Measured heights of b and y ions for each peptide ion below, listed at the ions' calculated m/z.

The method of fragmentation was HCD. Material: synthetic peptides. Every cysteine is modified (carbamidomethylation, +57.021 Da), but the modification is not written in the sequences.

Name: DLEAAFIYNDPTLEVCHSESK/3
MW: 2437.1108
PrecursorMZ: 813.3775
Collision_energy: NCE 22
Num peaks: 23
147.113 5 y1+
229.118 36 b2+
234.145 5 y2+
358.161 34 b3+
429.198 34 b4+
500.235 39 b5+
587.278 5 y5+
643.806 7 y11++
647.304 25 b6+
701.319 8 y12++
747.309 4 y6+
758.341 27 y13++
760.388 18 b7+
839.872 93 y14++
846.377 5 y7+
896.415 74 y15++
923.451 6 b8+
969.949 100 y16++
1005.467 63 y17++
1040.986 47 y18++
1088.504 5 y9+
1105.507 28 y19++
1286.604 10 y11+

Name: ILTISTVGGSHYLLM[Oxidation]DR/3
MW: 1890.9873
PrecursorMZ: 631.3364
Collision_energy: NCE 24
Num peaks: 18
175.119 1 y1+
227.175 26 b2+
328.223 7 b3+
437.181 1 y3+
550.265 4 y4+
554.266 1 y9++
582.777 9 y10++
632.311 8 y11++
663.349 2 y5+
682.835 9 y12++
726.351 47 y13++
782.893 22 y14++
801.932 4 b15++
826.413 2 y6+
833.417 100 y15++
889.959 9 y16++
1164.547 3 y10+
1263.615 1 y11+

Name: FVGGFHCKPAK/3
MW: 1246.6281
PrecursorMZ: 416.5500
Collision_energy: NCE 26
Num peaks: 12
147.113 15 y1+
218.150 3 y2+
247.144 13 b2+
315.203 11 y3+
370.697 10 y6++
444.231 5 y7++
472.742 5 y8++
501.253 100 y9++
508.255 3 b5+
550.787 28 y10++
603.328 7 y5+
740.387 3 y6+

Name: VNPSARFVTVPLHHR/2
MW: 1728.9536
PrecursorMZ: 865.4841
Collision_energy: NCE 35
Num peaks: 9
175.119 100 y1+
312.178 16 y2+
625.342 18 b6+
659.374 29 y5+
758.928 24 y13++
859.490 21 y7+
1071.595 15 b10+
1281.731 22 b12+
1418.790 17 b13+

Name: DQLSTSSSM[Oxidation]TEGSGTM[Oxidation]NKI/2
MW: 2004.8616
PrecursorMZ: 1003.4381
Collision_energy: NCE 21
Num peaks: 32
244.093 100 b2+
260.197 19 y2+
357.177 88 b3+
374.240 27 y3+
444.209 46 b4+
521.275 22 y4+
527.248 41 y10++
545.257 11 b5+
622.323 14 y5+
632.289 14 b6+
679.344 43 y6+
719.321 9 b7+
731.313 7 y14++
766.376 22 y7+
781.837 17 y15++
806.353 7 b8+
823.398 93 y8+
825.353 58 y16++
881.895 96 y17++
937.891 20 b18++
945.925 8 y18++
952.440 32 y9+
1053.488 42 y10+
1054.436 17 b10+
1183.478 27 b11+
1200.524 20 y11+
1240.500 8 b12+
1287.556 35 y12+
1327.532 11 b13+
1374.588 36 y13+
1461.620 24 y14+
1562.667 7 y15+